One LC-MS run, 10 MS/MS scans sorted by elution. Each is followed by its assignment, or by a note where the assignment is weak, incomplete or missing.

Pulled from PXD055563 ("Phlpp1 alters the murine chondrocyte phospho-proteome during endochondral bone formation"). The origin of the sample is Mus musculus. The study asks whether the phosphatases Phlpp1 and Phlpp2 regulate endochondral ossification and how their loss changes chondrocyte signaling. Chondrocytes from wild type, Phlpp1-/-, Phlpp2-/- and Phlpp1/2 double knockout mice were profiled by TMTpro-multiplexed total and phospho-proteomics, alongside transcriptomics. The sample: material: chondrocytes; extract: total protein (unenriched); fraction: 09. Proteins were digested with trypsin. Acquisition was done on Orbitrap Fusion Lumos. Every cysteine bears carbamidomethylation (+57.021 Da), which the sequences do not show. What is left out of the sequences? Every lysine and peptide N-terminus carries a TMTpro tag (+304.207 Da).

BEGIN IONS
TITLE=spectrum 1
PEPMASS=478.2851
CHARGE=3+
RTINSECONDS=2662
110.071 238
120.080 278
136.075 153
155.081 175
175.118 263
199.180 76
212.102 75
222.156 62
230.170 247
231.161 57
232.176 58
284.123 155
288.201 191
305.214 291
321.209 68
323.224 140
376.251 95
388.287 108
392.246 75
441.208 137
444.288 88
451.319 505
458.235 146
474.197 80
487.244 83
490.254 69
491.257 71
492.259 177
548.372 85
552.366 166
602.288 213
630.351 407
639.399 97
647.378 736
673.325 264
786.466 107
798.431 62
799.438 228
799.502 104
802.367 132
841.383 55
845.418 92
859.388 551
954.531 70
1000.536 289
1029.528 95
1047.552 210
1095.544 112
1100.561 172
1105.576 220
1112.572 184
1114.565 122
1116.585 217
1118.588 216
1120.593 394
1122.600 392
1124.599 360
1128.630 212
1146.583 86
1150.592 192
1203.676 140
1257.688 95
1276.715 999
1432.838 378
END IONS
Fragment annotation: 120.080 immonium F, 231.161 b1++, 305.214 cleaved tag, 451.319 y1+, 552.366 y2+, 630.351 b3-NH3+, 639.399 y3+, 647.378 b3+, 786.466 y4+, 1432.838 precursor+
Likeliest peptide: RADFSTK
How sure: secure
Modifications: only the fixed ones
Share of listed intensity explained: 24%

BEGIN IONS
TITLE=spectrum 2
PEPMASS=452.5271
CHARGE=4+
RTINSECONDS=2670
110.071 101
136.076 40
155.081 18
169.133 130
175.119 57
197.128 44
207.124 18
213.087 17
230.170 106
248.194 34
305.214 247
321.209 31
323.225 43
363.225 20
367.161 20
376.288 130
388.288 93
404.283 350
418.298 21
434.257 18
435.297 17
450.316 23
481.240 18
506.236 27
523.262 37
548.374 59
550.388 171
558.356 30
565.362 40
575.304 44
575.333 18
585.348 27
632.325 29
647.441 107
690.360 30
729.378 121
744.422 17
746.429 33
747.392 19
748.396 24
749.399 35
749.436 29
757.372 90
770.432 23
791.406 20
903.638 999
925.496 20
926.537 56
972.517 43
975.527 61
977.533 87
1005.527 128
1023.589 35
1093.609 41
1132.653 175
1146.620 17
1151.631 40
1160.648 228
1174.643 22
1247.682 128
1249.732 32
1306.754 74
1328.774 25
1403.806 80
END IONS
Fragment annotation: 110.071 immonium H, 305.214 cleaved tag, 367.161 int. PGPD, 376.288 a1+, 404.283 b1+, 523.262 int. PGPDR, 550.388 y2+, 558.356 b3+, 647.441 y3+, 770.432 b5+, 926.537 b6+, 1023.589 b7+, 1132.653 a8+, 1160.648 b8+, 1249.732 y8+, 1306.754 y9+, 1403.806 y10+
Likeliest peptide: VPGPDRPHPVK
How sure: secure
Modifications: only the fixed ones
Share of listed intensity explained: 39%

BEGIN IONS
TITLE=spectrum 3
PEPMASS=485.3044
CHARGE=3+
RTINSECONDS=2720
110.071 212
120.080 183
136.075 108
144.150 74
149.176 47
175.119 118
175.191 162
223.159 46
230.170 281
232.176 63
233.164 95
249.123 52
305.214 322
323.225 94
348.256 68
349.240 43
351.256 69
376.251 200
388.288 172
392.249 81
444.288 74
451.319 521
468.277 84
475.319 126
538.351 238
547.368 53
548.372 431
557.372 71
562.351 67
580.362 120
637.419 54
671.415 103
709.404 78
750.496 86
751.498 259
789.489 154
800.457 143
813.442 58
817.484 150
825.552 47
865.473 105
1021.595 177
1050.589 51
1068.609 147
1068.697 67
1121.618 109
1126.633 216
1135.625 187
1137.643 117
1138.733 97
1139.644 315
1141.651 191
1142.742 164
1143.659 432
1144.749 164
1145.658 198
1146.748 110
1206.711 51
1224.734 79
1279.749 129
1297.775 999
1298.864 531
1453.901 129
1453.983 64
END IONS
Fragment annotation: 305.214 cleaved tag, 451.319 y1+, 538.351 y2+, 557.372 b2-NH3+, 637.419 y3+, 671.415 b3-NH3+, 789.489 a4+, 800.457 b4-NH3+, 817.484 b4+, 1453.901 precursor+
Likeliest peptide: RLNEVSK
How sure: probable
Modifications: only the fixed ones
Share of listed intensity explained: 18%

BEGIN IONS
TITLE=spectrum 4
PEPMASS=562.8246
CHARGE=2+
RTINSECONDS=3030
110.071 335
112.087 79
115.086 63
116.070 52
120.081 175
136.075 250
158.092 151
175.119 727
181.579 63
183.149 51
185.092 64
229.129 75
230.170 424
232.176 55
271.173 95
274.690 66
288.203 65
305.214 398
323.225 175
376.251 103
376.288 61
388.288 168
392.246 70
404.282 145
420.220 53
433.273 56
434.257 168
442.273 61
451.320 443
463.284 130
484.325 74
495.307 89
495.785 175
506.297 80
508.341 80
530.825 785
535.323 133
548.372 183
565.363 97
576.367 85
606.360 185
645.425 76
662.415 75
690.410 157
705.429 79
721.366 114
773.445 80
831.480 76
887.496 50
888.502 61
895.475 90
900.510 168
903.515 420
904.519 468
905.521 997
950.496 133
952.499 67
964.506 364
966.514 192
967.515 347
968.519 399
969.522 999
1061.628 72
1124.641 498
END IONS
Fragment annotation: 112.087 immonium R-NH3, 158.092 y1-NH3+, 175.119 y1+, 229.129 y2-NH3+, 305.214 cleaved tag, 376.288 a1+, 404.282 b1+, 420.220 y4+, 535.323 b2+, 606.360 b3+, 705.429 b4+, 721.366 y7+, 1124.641 precursor+
Likeliest peptide: VMAVSSAR
How sure: probable
Modifications: only the fixed ones
Share of listed intensity explained: 21%

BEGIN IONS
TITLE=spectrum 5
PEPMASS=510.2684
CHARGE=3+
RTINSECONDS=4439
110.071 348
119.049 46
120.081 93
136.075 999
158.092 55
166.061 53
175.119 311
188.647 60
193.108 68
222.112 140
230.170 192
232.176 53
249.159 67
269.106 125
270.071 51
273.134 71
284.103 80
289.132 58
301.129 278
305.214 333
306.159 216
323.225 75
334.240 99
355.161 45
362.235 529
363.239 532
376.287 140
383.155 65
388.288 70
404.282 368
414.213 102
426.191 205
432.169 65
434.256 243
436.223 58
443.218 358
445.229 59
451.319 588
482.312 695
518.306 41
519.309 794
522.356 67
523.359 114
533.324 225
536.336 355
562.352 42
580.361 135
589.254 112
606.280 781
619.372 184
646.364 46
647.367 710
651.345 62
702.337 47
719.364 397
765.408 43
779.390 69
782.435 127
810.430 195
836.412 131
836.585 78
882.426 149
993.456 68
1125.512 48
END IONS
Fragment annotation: 110.071 immonium H, 136.075 immonium Y, 158.092 y1-NH3+, 175.119 y1+, 222.112 y3++, 269.106 int. HM, 273.134 int. YH-CO, 289.132 y2-NH3+, 301.129 int. YH, 305.214 cleaved tag, 306.159 y2+, 376.287 a1+, 404.282 b1+, 414.213 int. LYH, 426.191 y3-NH3+, 432.169 int. YHM, 443.218 y3+, 519.309 b2+, 589.254 y4-NH3+, 606.280 y4+, 619.372 a3+, 647.367 b3+, 702.337 y5-NH3+, 719.364 y5+, 782.435 a4+, 810.430 b4+, 882.426 y6+, 993.456 y7-NH3+, 1125.512 y8+
Likeliest peptide: VDQYLYHMR
How sure: secure
Modifications: only the fixed ones
Share of listed intensity explained: 60%

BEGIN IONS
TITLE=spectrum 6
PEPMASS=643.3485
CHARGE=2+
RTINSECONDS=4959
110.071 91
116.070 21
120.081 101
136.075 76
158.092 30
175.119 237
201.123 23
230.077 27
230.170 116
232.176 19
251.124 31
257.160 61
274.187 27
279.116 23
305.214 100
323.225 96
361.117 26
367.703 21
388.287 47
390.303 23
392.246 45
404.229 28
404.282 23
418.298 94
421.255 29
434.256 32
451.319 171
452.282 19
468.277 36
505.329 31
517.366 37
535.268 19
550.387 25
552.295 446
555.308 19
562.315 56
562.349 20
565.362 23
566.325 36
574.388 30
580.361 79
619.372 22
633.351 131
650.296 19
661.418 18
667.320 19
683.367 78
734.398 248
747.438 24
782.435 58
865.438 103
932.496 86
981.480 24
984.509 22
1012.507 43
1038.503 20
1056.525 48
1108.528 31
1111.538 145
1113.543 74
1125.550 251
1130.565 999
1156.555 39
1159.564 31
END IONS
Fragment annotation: 120.081 immonium F, 158.092 y1-NH3+, 175.119 y1+, 257.160 y2-NH3+, 274.187 y2+, 305.214 cleaved tag, 361.117 int. NDM, 392.246 b1+, 404.229 y3-NH3+, 421.255 y3+, 505.329 b2+, 535.268 y4-NH3+, 552.295 y4+, 619.372 b3+, 650.296 y5-NH3+, 667.320 y5+, 734.398 b4+, 865.438 b5+, 984.509 a6+, 1012.507 b6+
Likeliest peptide: SLNDMFVR
How sure: secure
Modifications: only the fixed ones
Share of listed intensity explained: 33%

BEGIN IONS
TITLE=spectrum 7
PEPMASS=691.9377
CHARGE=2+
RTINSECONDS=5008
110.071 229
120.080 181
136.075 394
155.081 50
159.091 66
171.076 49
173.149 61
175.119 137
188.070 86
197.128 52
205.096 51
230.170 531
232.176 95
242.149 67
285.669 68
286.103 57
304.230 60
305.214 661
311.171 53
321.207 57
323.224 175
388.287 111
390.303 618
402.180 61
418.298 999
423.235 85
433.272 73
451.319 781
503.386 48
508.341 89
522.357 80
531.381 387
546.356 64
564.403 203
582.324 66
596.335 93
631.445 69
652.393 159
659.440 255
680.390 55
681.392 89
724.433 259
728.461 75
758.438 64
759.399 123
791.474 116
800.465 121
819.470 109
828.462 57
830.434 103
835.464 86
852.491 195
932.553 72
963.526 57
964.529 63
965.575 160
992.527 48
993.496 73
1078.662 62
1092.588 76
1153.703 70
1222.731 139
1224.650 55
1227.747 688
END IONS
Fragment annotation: 242.149 int. ALG, 305.214 cleaved tag, 390.303 a1+, 402.180 int. ALGC, 418.298 b1+, 451.319 y1+, 564.403 y2+, 631.445 a4+, 659.440 b4+, 724.433 y3+, 791.474 a5+, 819.470 b5+, 932.553 b6+, 965.575 y6+
Likeliest peptide: LALGCLK
How sure: uncertain

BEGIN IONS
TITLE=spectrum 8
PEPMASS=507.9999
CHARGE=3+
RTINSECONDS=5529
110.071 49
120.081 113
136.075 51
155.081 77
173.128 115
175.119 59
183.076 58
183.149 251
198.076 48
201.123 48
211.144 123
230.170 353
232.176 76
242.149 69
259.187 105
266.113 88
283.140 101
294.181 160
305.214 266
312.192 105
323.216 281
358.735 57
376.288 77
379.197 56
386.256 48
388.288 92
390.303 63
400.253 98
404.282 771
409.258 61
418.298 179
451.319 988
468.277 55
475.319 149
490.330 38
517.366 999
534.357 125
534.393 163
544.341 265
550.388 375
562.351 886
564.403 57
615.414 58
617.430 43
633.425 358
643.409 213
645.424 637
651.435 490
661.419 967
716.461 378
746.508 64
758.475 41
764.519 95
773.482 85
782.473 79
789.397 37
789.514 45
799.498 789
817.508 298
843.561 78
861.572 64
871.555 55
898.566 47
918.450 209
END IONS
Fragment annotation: 173.128 int. TV-CO, 183.149 int. PL-CO, 201.123 int. TV, 211.144 int. PL, 294.181 int. PLT-H2O, 305.214 cleaved tag, 312.192 int. PLT, 390.303 a1+, 418.298 b1+, 451.319 y1+, 475.319 b2+, 534.357 a3+, 544.341 b3-H2O+, 550.388 y2+, 562.351 b3+, 633.425 y3-H2O+, 643.409 b4-H2O+, 651.435 y3+, 661.419 b4+, 746.508 y4-H2O+, 758.475 b5+, 764.519 y4+, 843.561 y5-H2O+, 861.572 y5+, 871.555 b6+
Likeliest peptide: LGSVPLTVK
How sure: secure
Modifications: only the fixed ones
Share of listed intensity explained: 49%

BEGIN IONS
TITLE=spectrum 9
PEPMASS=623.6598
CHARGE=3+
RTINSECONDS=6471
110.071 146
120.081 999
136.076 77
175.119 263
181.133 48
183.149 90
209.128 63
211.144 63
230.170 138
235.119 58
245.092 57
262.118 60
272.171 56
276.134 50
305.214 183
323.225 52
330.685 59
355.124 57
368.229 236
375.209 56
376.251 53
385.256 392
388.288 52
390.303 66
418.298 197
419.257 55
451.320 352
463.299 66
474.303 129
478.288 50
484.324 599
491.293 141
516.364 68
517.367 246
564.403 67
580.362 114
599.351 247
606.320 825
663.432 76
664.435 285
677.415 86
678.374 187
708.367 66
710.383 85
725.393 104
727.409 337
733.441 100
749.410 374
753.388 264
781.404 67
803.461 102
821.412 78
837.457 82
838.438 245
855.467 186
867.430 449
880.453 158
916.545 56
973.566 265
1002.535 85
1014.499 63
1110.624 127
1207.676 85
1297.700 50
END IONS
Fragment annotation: 120.081 immonium F, 175.119 y1+, 183.149 int. PL-CO, 211.144 int. PL, 262.118 int. FN, 276.134 int. FQ, 305.214 cleaved tag, 368.229 y3-NH3+, 385.256 y3+, 463.299 a1+, 484.324 y4+, 491.293 b1+, 599.351 y5+, 606.320 b2+, 710.383 y6-NH3+, 725.393 a3+, 727.409 y6+, 753.388 b3+, 837.457 y7-H2O+, 838.438 y7-NH3+, 855.467 y7+, 867.430 b4+, 1002.535 y8+, 1014.499 b5+
Likeliest peptide: WDFNFQQDVPLR
How sure: secure
Modifications: only the fixed ones
Share of listed intensity explained: 58%
Likely interfering peptide: IVFPHGITLDLVSR, charge 3, m/z 624.37; its peaks: 474.303 y4+, 517.367 b2+, 664.435 b3+, 803.461 y7+, 916.545 y8+, 973.566 y9+, 1110.624 y10+, 1207.676 y11+

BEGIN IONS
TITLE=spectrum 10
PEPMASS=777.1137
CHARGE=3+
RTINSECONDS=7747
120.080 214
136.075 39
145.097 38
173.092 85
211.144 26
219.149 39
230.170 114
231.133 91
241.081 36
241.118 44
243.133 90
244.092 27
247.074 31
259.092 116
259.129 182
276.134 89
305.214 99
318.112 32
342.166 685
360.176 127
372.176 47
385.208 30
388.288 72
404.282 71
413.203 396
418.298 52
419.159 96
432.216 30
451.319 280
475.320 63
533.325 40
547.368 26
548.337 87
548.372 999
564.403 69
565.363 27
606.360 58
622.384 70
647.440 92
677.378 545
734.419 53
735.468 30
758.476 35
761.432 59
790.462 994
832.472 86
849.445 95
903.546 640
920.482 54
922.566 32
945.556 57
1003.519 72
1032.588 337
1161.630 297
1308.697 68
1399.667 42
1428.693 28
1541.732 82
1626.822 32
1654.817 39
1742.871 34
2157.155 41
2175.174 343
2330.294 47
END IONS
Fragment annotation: 120.080 immonium F, 241.081 int. EE-H2O, 243.133 int. EL, 259.092 int. EE, 276.134 int. FQ, 305.214 cleaved tag, 372.176 int. LEE, 451.319 y1+, 548.337 b3+, 548.372 y2+, 647.440 y3+, 677.378 b4+, 758.476 y4-NH3+, 761.432 y10-H2O++, 790.462 b5+, 903.546 b6+, 922.566 y5+, 1032.588 b7+, 1161.630 b8+, 1308.697 b9+
Likeliest peptide: GSVELLEEFVFQVPK
How sure: secure
Modifications: only the fixed ones
Share of listed intensity explained: 58%